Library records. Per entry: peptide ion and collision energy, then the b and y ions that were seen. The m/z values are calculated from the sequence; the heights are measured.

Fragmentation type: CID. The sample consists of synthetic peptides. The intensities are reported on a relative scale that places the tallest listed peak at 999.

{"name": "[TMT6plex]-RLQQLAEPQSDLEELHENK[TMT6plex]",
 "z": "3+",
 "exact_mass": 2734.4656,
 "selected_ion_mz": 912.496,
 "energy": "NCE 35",
 "peak_mz": [376.276,378.714,386.271,435.256,470.301,490.319,499.355,534.822,564.298,583.348,619.361,620.840,627.414,647.377,690.893,721.870,748.407,755.473,756.420,785.899,804.949,834.426,868.557,869.504,898.947,933.992,939.594,990.534,998.547,1055.037,1059.063,1068.636,1119.066,1123.584,1127.589,1165.689,1175.608,1180.606,1240.673,1293.748,1355.700,1442.732,1495.807,1608.891,1667.844,1737.933,1866.976,1867.923,1980.060,1981.008],
 "I": [232,209,70,116,70,372,23,279,93,70,441,302,46,46,116,46,674,70,743,70,325,767,465,999,46,720,93,720,116,93,256,534,93,279,186,23,46,209,209,46,46,46,302,46,139,70,46,46,93,70],
 "ann": ["y1","y4²⁺","b1","y5²⁺","b6²⁺","y2","b2","b7²⁺","y7²⁺","b8²⁺","y3","y8²⁺","b3","b9²⁺","b10²⁺","y10²⁺","b11²⁺","b4","y4","y11²⁺","b12²⁺","y12²⁺","b5","y5","y13²⁺","b14²⁺","b6","b15²⁺","y6","y16²⁺","b16²⁺","b7","y17²⁺","b17²⁺","y7","b8","y18²⁺","b18²⁺","y8","b9","y9","y10","b11","b12","y12","b13","b14","y14","b15","y15"]}

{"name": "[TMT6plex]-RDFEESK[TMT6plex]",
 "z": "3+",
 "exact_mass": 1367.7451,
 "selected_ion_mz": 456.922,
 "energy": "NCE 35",
 "peak_mz": [188.642,193.639,232.158,251.153,296.679,324.687,361.200,376.276,386.271,389.208,434.734,463.308,492.248,497.246,501.298,592.350,648.367,721.393,777.409,868.461,906.452,983.488,993.484],
 "I": [30,120,100,799,10,140,50,709,100,999,400,899,20,180,120,669,30,100,50,210,40,10,10],
 "ann": ["y1²⁺","b1²⁺","y2²⁺","b2²⁺","y3²⁺","b3²⁺","y4²⁺","y1","b1","b4²⁺","y5²⁺","y2","y6²⁺","b6²⁺","b2","y3","b3","y4","b4","y5","b5","y6","b6"]}

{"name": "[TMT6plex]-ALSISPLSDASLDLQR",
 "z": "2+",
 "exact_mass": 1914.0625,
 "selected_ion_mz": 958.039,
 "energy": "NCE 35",
 "peak_mz": [301.207,414.291,416.262,501.323,502.754,531.289,614.407,644.373,701.440,731.405,802.442,911.576,917.469,998.608,1004.501,1113.635,1117.585,1184.672,1214.638,1271.704,1301.670,1384.788,1414.754,1499.815,1501.786,1612.900,1614.870,1740.958],
 "I": [150,240,370,440,60,50,350,30,589,70,999,120,70,50,110,679,40,80,729,70,729,50,190,450,340,50,200,90],
 "ann": ["b1","b2","y3","b3","y9²⁺","y4","b4","y5","b5","y6","y7","b7","y8","b8","y9","b9","y10","b10","y11","b11","y12","b12","y13","b13","y14","b14","y15","b15"]}

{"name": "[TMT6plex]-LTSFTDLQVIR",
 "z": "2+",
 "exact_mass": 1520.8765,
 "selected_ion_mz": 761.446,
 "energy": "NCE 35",
 "peak_mz": [288.203,343.254,387.271,444.302,515.330,531.334,539.798,590.322,628.414,678.402,743.441,779.450,844.489,894.477,991.557,1007.561,1078.589,1135.620,1179.637,1234.688,1347.772],
 "I": [10,140,20,80,30,70,10,10,999,80,160,40,70,929,80,60,120,120,340,90,100],
 "ann": ["y2","b1","y3","b2","y4","b3","y9²⁺","y10²⁺","y5","b4","y6","b5","y7","b6","y8","b7","y9","b8","y10","b9","b10"]}

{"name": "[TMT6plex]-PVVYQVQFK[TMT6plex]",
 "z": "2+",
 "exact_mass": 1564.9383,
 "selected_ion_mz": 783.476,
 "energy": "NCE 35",
 "peak_mz": [327.223,376.276,426.291,521.300,523.344,525.360,570.834,620.369,651.403,688.423,750.471,816.482,878.530,915.550,1041.593,1043.609,1140.661,1190.677,1239.730],
 "I": [10,340,649,30,500,739,10,40,649,380,649,470,400,519,999,470,450,270,90],
 "ann": ["b1","y1","b2","y6²⁺","y2","b3","y7²⁺","y8²⁺","y3","b4","y4","b5","y5","b6","y6","b7","y7","b8","y8"]}

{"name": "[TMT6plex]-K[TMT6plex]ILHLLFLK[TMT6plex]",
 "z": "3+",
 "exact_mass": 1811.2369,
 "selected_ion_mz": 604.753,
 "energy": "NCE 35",
 "peak_mz": [245.184,294.218,350.760,375.260,376.276,407.302,431.802,475.831,489.360,500.331,532.373,556.873,587.428,588.915,636.428,662.449,700.512,718.992,749.512,813.596,862.596,950.655,999.655,1112.739],
 "I": [10,40,110,30,470,270,20,999,290,50,659,40,200,480,509,350,50,150,460,100,200,30,70,20],
 "ann": ["y2²⁺","b1²⁺","b2²⁺","y4²⁺","y1","b3²⁺","y5²⁺","b4²⁺","y2","y6²⁺","b5²⁺","y7²⁺","b1","b6²⁺","y3","b7²⁺","b2","b8²⁺","y4","b3","y5","b4","y6","y7"]}

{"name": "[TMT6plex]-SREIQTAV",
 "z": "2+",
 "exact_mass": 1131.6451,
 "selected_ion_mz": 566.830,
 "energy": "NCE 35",
 "peak_mz": [189.123,290.171,317.202,358.219,408.732,418.230,422.248,472.772,473.303,508.290,531.314,602.346,715.430,816.457,843.489,944.536,1015.573],
 "I": [40,30,20,90,200,10,440,759,549,999,20,110,90,40,180,80,50],
 "ann": ["y2","y3","b1","b4²⁺","y7²⁺","y4","b5²⁺","b6²⁺","b2","b7²⁺","y5","b3","b4","y7","b5","b6","b7"]}

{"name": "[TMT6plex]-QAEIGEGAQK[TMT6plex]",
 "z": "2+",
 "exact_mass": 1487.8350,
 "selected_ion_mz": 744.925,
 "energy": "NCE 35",
 "peak_mz": [358.229,376.276,409.732,429.266,504.334,530.795,558.308,566.314,575.371,632.393,671.393,728.414,761.435,818.457,857.457,914.478,931.541,985.515,1060.584,1113.574,1131.621],
 "I": [440,390,10,350,300,130,999,10,150,889,669,330,140,999,609,130,829,220,390,310,819],
 "ann": ["b1","y1","y6²⁺","b2","y2","y8²⁺","b3","y9²⁺","y3","y4","b4","b5","y5","y6","b6","b7","y7","b8","y8","b9","y9"]}

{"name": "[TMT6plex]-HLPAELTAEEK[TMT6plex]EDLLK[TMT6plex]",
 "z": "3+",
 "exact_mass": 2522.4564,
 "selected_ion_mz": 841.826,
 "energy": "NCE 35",
 "peak_mz": [367.229,376.276,389.226,480.313,489.360,531.811,602.444,648.403,660.854,666.911,717.471,731.432,766.950,777.446,817.474,846.513,874.016,890.530,904.004,938.538,961.517,974.056,991.577,1018.059,1022.583,1062.615,1074.601,1079.125,1191.657,1203.771,1320.700,1332.814,1461.856,1532.894,1633.941],
 "I": [276,172,11,368,69,23,482,23,11,138,92,46,46,126,46,23,149,34,57,46,241,46,11,92,999,11,138,494,46,34,34,23,11,11,11],
 "ann": ["b1","y1","b5²⁺","b2","y2","b8²⁺","y3","b4","b10²⁺","y7²⁺","y4","y8²⁺","y9²⁺","b5","y10²⁺","y5","y11²⁺","b6","b12²⁺","y12²⁺","b13²⁺","y13²⁺","b7","b14²⁺","y14²⁺","b8","b15²⁺","y15²⁺","b9","y6","b10","y7","y8","y9","y10"]}

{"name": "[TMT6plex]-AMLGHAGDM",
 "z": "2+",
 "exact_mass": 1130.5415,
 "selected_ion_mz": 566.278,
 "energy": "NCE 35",
 "peak_mz": [265.085,301.207,370.210,393.144,405.728,416.178,432.248,434.239,491.753,530.203,545.332,587.224,602.353,700.308,739.412,810.449,831.349],
 "I": [40,10,390,60,270,20,20,200,999,40,110,20,170,10,200,10,10],
 "ann": ["y2","b1","b5²⁺","y4","b6²⁺","y8²⁺","b2","b7²⁺","b8²⁺","y5","b3","y6","b4","y7","b5","b6","y8"]}

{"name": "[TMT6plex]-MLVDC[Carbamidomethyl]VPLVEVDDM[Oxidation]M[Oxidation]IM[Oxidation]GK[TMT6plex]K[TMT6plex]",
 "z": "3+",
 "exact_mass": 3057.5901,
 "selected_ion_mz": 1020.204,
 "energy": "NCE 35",
 "peak_mz": [474.295,573.363,672.876,688.390,790.555,848.421,947.489,1056.561,1186.111,1714.859],
 "I": [200,200,200,799,200,200,999,200,400,200],
 "ann": ["b2","b3","y7²⁺","b4","y3","b5","b6","y14²⁺","y16²⁺","b13"]}

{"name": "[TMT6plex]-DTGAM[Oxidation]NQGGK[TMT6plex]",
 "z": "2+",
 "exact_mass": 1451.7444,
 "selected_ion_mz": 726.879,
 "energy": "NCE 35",
 "peak_mz": [345.197,376.276,433.297,446.245,490.319,503.266,504.261,554.785,574.303,618.377,721.339,732.420,835.382,879.456,950.493,963.440,1007.514,1020.462,1077.483,1108.562],
 "I": [290,232,93,209,999,302,337,267,476,534,35,35,267,105,116,256,93,105,163,593],
 "ann": ["b1","y1","y2","b2","y3","b3","y8²⁺","y9²⁺","b4","y4","b5","y5","b6","y6","y7","b7","y8","b8","b9","y9"]}

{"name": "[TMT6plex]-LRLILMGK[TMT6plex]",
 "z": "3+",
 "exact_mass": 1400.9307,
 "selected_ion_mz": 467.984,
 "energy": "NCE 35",
 "peak_mz": [188.642,217.152,250.181,282.672,306.723,343.254,363.265,376.276,419.807,433.297,452.299,485.328,499.355,513.838,530.349,564.338,612.439,677.422,725.523,790.506,838.608,903.590,969.648,1026.670],
 "I": [20,30,230,20,100,40,160,120,190,999,30,150,30,50,30,719,20,270,70,50,60,40,30,20],
 "ann": ["y1²⁺","y2²⁺","b2²⁺","y3²⁺","b3²⁺","b1","b4²⁺","y1","b5²⁺","y2","y6²⁺","b6²⁺","b2","b7²⁺","y7²⁺","y3","b3","y4","b4","y5","b5","y6","b6","b7"]}